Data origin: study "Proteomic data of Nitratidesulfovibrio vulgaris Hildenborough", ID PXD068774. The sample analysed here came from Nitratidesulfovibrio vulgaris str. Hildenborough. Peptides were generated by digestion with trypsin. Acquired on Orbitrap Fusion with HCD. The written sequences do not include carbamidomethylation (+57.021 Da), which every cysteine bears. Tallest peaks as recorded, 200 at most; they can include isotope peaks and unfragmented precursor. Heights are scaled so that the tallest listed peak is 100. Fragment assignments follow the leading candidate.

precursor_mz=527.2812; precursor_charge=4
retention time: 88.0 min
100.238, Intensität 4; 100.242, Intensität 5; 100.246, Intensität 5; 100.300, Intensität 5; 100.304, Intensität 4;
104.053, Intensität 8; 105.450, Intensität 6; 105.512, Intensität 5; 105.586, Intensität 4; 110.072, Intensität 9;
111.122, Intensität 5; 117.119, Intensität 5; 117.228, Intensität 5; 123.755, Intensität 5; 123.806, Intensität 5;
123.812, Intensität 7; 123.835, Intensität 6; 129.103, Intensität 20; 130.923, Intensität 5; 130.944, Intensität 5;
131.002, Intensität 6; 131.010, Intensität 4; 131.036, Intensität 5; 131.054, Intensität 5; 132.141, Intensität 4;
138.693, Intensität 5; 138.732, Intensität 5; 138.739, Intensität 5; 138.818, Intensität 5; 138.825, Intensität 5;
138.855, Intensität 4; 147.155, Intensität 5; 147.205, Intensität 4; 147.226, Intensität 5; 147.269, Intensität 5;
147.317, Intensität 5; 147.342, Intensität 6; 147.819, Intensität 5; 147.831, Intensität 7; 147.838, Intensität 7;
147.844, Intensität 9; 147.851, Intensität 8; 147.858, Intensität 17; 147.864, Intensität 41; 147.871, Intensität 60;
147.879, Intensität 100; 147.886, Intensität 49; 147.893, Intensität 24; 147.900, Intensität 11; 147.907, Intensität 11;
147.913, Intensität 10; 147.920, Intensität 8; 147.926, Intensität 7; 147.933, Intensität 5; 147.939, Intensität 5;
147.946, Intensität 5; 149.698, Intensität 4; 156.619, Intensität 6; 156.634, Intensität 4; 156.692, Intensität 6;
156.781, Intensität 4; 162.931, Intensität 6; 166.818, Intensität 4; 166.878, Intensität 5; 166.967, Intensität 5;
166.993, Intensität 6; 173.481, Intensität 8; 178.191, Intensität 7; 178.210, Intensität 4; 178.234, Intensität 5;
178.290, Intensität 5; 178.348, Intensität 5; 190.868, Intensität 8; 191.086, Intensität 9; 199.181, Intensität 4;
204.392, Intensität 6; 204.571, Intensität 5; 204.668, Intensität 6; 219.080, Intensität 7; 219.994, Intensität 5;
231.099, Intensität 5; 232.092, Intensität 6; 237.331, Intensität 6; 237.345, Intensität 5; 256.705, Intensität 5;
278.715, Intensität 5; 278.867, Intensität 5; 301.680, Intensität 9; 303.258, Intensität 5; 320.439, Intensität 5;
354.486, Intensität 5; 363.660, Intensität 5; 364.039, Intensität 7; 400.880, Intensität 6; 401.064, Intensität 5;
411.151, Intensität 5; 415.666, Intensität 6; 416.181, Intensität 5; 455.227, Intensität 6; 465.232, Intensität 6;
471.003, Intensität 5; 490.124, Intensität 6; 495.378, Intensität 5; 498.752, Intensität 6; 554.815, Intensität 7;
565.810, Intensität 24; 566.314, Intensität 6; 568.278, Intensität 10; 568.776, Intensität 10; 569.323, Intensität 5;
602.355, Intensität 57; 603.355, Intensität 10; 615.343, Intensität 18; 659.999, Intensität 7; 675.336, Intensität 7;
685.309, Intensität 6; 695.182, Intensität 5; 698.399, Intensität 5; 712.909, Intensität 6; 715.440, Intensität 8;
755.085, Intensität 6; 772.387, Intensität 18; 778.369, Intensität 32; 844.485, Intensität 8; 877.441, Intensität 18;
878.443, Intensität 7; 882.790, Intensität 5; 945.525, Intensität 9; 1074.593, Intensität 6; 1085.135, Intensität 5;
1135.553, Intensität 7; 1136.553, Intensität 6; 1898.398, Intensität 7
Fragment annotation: 602.355 y5; 301.680 y5^2; 715.440 y6; 844.485 y7; 945.525 y8; 565.810 y11^2; 615.343 y12^2; 465.232 b4; 778.369 b7; 877.441 b8; 129.103 y1-18; 104.053 immonium M; 110.072 immonium H; 566.314 y11^2+i; 603.355 y5+i; 878.443 b8+i
Best candidate: MPHVQGQVVGGATEIPTKEK
Probability: 90%
Modifications: none; Precursor error: +0.8 ppm; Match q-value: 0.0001; Organism: Nitratidesulfovibrio vulgaris; Order not shown by the fragments: M1-V4, Q5-Q7, G10-A12, P16-K20